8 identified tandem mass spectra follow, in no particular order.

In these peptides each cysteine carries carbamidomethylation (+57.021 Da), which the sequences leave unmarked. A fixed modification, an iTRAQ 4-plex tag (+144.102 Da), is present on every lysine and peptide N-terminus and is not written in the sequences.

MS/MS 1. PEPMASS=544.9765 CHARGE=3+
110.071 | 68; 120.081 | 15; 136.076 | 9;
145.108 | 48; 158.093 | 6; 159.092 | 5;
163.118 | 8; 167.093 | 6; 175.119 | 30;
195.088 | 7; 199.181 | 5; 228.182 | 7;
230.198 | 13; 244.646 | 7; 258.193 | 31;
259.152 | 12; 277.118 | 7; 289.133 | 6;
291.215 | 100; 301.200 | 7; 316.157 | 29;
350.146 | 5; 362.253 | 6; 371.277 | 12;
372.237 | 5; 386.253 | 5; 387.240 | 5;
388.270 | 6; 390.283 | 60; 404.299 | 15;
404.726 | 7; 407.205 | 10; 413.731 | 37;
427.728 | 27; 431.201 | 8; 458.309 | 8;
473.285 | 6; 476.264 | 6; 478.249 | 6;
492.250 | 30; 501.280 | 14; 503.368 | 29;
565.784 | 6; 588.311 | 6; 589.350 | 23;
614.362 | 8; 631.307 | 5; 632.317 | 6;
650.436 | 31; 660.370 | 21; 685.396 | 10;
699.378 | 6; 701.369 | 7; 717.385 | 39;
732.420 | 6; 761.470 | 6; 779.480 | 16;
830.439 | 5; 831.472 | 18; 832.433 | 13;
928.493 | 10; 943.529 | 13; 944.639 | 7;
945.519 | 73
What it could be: {"LISSDGHEFIVK": "confident, 99%"}
Mods: only the fixed ones
Error: -3.0 ppm
Species: Mus musculus
Order taken from the database: S4-D5
Peak identities:
ion	m/z
imm(H)	110.071
imm(F)	120.081
whole tag	145.108
internal-GH-CO	167.093
internal-GH	195.088
a1	230.198
b1	258.193
internal-EF	277.118
y1	291.215
b2	371.277
y2	390.283
b7++	427.728
b3	458.309
b8++	492.250
y3	503.368
b9++	565.784
y9++	588.311
y4	650.436
b5	660.370
b6-H2O	699.378
b6	717.385
y5-H2O	761.470
y5	779.480

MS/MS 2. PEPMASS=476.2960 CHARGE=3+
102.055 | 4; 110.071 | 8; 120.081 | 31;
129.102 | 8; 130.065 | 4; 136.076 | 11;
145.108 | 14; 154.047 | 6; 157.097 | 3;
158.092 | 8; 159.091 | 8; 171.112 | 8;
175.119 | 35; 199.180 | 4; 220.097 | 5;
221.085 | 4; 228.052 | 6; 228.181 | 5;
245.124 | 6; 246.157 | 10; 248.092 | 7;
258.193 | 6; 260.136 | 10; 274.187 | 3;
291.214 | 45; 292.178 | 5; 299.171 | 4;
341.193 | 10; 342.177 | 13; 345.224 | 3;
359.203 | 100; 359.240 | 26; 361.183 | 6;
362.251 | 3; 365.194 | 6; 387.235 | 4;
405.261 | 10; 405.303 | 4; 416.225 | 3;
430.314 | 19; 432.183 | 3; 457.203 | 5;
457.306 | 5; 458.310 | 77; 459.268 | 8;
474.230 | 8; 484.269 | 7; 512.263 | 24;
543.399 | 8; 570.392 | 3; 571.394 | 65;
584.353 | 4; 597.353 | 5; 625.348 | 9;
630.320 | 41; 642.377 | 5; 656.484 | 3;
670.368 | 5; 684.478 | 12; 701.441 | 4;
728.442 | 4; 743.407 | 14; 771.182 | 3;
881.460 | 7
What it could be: {"TLVLLLGVDPSR": "confident, 99%"}
Mods: only the fixed ones
Error: -1.1 ppm
Species: Mus musculus
Order taken from the database: G7-V8, P10-S11
Peak identities:
ion	m/z
internal-GV-CO	129.102
whole tag	145.108
internal-GV	157.097
y1-NH3	158.092
internal-LG	171.112
y1	175.119
y2-NH3	245.124
b1	246.157
y3-H2O	341.193
y3-NH3	342.177
y3	359.203
b2	359.240
a3	430.314
y4-NH3	457.203
b3	458.310
y4	474.230
a4	543.399
b4	571.394
y6	630.320
a5	656.484
b5	684.478
y7	743.407

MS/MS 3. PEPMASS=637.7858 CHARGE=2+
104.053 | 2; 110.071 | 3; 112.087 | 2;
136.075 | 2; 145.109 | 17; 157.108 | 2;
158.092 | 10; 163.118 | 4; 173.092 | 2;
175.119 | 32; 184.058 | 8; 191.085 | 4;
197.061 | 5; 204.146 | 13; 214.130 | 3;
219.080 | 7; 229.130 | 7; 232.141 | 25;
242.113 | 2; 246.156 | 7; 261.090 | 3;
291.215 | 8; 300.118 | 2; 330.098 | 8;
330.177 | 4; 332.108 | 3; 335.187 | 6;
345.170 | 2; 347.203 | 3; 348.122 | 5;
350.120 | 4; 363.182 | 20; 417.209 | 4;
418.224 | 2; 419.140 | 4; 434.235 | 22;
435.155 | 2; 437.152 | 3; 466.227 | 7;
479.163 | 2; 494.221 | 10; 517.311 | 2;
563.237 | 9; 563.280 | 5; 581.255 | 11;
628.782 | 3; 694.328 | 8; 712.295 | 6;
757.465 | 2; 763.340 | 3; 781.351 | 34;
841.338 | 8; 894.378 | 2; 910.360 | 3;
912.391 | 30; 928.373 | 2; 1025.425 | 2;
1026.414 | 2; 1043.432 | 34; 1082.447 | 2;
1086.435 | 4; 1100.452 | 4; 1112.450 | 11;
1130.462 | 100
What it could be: {"SMMSMESTAR": "confident, 99%"}
Mods: only the fixed ones
Error: -1.3 ppm
Species: Mus musculus
Order taken from the database: none
Peak identities:
ion	m/z
imm(M)	104.053
imm(R-NH3)	112.087
whole tag	145.109
y1-H2O	157.108
y1-NH3	158.092
internal-TA	173.092
y1	175.119
internal-MS-CO	191.085
a1	204.146
internal-MS	219.080
y2-NH3	229.130
b1	232.141
y2	246.156
internal-ME	261.090
y3-NH3	330.177
internal-MMS-H2O	332.108
a2	335.187
b2-H2O	345.170
y3	347.203
internal-SME	348.122
internal-MMS	350.120
b2	363.182
y4-NH3	417.209
y4	434.235
internal-SMES	435.155
a3	466.227
internal-MSME	479.163
b3	494.221
y5	563.280
b4	581.255
prec-H2O++	628.782
b5	712.295
y7-H2O	763.340
y7	781.351
b6	841.338
y8-H2O	894.378
b7-H2O	910.360
y8	912.391
b7	928.373
y9-H2O	1025.425
y9-NH3	1026.414
y9	1043.432
b9-H2O	1082.447
b9	1100.452

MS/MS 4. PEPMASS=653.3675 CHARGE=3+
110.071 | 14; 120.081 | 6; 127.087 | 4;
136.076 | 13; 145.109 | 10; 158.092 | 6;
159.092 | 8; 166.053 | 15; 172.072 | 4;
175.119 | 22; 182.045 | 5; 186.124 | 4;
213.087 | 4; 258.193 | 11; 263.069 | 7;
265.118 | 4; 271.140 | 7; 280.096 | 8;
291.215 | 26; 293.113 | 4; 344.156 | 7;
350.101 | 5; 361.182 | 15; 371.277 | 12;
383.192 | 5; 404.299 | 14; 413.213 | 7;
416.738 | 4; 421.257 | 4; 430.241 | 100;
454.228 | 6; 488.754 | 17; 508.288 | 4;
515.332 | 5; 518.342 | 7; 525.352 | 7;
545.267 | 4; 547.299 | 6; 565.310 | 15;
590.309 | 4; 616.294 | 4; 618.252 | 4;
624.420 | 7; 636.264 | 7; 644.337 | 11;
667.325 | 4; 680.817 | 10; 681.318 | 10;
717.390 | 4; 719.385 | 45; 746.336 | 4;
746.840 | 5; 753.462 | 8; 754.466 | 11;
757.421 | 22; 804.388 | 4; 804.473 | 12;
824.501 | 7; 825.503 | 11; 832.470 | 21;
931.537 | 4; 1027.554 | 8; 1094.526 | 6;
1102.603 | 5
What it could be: {"LYSGPGIVGNVLVDPSAR": "confident, 99%"}
Mods: only the fixed ones
Error: +2.7 ppm
Species: Mus musculus
Order taken from the database: P5-G6, G9-N10, P15-A17
Peak identities:
ion	m/z
imm(Y)	136.076
whole tag	145.109
y1-NH3	158.092
internal-GN	172.072
y1	175.119
internal-DP	213.087
b1	258.193
internal-VGN	271.140
y4-NH3	413.213
b2	421.257
y4	430.241
b3	508.288
y5	545.267
b4-H2O	547.299
b4	565.310
y6	644.337
y15-NH3++	717.390
b6	719.385
y7	757.421
a7	804.473
b7	832.470
b8	931.537
y10	1027.554
b10	1102.603

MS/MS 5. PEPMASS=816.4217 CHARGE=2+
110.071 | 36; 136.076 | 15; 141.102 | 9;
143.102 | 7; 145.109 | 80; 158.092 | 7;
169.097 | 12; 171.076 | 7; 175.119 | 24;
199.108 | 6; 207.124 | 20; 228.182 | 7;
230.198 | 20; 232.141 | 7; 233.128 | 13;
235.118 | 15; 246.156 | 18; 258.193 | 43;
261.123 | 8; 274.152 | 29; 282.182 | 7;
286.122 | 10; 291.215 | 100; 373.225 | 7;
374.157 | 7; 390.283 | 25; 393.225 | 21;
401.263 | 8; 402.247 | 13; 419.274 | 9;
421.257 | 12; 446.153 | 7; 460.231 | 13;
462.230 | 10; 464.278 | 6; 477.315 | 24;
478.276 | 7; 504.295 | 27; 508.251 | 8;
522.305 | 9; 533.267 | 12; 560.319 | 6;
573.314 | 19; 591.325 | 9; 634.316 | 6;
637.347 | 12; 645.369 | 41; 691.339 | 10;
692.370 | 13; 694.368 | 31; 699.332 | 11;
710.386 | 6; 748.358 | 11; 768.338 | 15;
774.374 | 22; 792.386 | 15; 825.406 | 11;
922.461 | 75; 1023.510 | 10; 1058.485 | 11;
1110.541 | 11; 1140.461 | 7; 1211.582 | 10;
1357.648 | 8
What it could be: {"LYTSTPMGCSVK": "confident, 99%"}
Mods: only the fixed ones
Error: -0.9 ppm
Species: Mus musculus
Order taken from the database: none
Peak identities:
ion	m/z
imm(Y)	136.076
whole tag	145.109
internal-TP	199.108
a1	230.198
b1	258.193
internal-PMG	286.122
y1	291.215
y2	390.283
b2	421.257
internal-PMGC	446.153
y3	477.315
b3-H2O	504.295
b3	522.305
b4-H2O	591.325
y4	637.347
b5-H2O	692.370
y5	694.368
b5	710.386
y6	825.406
y7	922.461
y8	1023.510
y9	1110.541
y10	1211.582

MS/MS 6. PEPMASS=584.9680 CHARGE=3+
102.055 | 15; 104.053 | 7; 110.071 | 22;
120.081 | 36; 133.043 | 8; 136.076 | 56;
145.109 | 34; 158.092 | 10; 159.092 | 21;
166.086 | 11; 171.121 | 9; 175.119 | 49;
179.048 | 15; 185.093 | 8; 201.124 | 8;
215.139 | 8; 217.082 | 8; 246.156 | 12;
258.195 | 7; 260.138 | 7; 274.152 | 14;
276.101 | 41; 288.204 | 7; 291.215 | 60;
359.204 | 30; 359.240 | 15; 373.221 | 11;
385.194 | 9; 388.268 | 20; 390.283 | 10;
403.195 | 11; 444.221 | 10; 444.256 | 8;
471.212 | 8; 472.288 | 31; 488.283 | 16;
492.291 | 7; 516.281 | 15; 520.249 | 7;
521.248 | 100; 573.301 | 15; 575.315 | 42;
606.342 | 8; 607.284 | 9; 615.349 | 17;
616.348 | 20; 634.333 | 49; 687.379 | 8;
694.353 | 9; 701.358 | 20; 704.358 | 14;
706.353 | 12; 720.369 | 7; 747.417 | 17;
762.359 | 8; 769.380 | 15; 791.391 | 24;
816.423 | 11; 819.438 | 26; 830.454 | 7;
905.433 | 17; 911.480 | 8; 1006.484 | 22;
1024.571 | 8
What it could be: {"FNDLITNSESEIAR": "confident, 99%"}
Mods: only the fixed ones
Error: +0.6 ppm
Species: Mus musculus
Order taken from the database: F1-D3
Peak identities:
ion	m/z
imm(E)	102.055
imm(F)	120.081
whole tag	145.109
y1-NH3	158.092
y1	175.119
y2	246.156
y3	359.240
y4	488.283
b3	521.248
y5	575.315
b4	634.333
y6	704.358
b5	747.417
y7	791.391
b6-H2O	830.454
y8	905.433
y9	1006.484

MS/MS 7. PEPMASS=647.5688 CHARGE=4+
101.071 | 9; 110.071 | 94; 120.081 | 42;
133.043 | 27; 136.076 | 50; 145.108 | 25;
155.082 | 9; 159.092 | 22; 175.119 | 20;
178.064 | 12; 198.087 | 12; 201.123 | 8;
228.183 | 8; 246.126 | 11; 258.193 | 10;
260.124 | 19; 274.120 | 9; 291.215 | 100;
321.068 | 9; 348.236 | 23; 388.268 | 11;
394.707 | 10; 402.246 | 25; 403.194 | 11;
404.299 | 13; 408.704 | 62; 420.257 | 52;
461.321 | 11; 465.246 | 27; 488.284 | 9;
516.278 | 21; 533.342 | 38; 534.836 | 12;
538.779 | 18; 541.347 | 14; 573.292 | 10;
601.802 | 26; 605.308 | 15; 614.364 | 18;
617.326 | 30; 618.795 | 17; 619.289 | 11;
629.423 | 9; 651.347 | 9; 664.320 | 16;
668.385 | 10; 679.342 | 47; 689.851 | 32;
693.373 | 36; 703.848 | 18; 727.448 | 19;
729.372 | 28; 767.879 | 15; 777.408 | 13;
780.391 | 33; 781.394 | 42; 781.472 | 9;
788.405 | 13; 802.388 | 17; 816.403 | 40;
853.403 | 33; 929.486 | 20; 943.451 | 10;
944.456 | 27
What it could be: {"EEIYHIFCGIQSLCCLEK": "confident, 99%"}
Mods: only the fixed ones
Error: -2.4 ppm
Species: Mus musculus
Order taken from the database: E1-E2, G9-I10, S12-L13
Peak identities:
ion	m/z
imm(Q)	101.071
imm(H)	110.071
imm(F)	120.081
imm(C(cam))	133.043
imm(Y)	136.076
whole tag	145.108
internal-SL	201.123
internal-LC-CO	246.126
internal-LC	274.120
y1	291.215
internal-CC	321.068
y2-H2O	402.246
b2	403.194
b5++	408.704
y2	420.257
b6++	465.246
a3	488.284
b3	516.278
y3	533.342
b7++	538.779
b8++	618.795
a4	651.347
b4	679.342
y4	693.373
b10++	703.848
b11++	767.879
a5	788.405
b12-H2O++	802.388
b5	816.403
y5	853.403
b6	929.486

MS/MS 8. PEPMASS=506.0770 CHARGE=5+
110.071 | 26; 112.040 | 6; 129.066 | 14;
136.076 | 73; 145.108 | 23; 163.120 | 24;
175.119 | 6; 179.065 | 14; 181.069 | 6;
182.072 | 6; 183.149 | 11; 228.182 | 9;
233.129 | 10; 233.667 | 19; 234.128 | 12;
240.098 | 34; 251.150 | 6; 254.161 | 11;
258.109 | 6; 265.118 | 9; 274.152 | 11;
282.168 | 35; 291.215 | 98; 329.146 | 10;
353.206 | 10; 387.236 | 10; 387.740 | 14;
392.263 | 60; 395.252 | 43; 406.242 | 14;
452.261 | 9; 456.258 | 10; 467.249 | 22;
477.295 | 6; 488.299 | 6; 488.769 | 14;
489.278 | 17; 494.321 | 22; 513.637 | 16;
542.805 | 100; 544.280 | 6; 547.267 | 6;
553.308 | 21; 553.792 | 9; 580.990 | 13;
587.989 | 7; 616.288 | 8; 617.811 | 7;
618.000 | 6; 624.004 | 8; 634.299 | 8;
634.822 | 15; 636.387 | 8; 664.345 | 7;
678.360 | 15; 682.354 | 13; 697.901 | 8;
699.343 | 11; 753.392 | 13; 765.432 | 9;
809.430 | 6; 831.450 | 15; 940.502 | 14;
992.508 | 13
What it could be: {"HLVYESDKNKDEMLTK": "confident, 99%"}
Mods: only the fixed ones
Error: -6.3 ppm
Species: Mus musculus
Order taken from the database: S6-D7, K8-D11, M13-L14
Peak identities:
ion	m/z
imm(H)	110.071
imm(Y)	136.076
whole tag	145.108
b1	282.168
y1	291.215
y2	392.263
b2	395.252
b3	494.321
y9+++	513.637
y11+++	580.990
b11+++	587.989
y12+++	624.004
y4	636.387
y13+++	678.360
y5	765.432

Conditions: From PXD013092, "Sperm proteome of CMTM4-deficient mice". The sample originates from Mus musculus. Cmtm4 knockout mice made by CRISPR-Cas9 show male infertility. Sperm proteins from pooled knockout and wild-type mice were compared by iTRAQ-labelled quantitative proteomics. Recorded for this sample: material: sperm; itraq mix: Cmtm4 knockout and wild type. enzyme=trypsin. Note that the instrument was Q Exactive.